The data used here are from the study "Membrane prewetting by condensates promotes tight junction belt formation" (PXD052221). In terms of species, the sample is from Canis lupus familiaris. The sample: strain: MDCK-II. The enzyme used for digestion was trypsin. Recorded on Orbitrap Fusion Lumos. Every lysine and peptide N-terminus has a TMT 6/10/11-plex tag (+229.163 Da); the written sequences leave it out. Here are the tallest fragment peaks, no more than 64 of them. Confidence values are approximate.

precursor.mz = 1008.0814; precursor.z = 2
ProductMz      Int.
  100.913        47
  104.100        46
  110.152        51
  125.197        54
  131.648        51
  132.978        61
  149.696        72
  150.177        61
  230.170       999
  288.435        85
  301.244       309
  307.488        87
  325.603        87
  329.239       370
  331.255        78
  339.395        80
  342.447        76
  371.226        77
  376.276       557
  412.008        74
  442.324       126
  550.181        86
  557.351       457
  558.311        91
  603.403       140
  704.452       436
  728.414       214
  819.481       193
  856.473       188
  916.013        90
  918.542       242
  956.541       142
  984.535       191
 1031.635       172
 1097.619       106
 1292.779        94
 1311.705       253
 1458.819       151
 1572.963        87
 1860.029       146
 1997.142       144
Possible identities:
- VLN[Deamidated]GNQQIVDTNLK | 99%
Mods: deamidation on N3
Mass error: +0.9 ppm
Intensity explained: 74%
Backbone bonds with an ion: 11 of 13
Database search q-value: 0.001
Source protein: Nuclear FMR1 interacting protein 2 (NUFIP2, A0A8C0Z5C0)
Protein positions: 129-142
Precursor neutral mass: 2014.148 Da
Residues whose order the peaks leave open: G4-N5, N12-L13
Marked peaks: 230.170 [intact tag]; 376.276 [y1]; 557.351 [b3]; 704.452 [y4]; 329.239 [b1]; 301.244 [a1]; 1311.705 [b10]; 918.542 [y6]; 728.414 [b5]; 819.481 [y5]; 984.535 [b7]; 856.473 [b6]; 1031.635 [y7]; 1458.819 [y11]; 956.541 [a7]; 603.403 [y3]; 442.324 [b2]; 1097.619 [b8]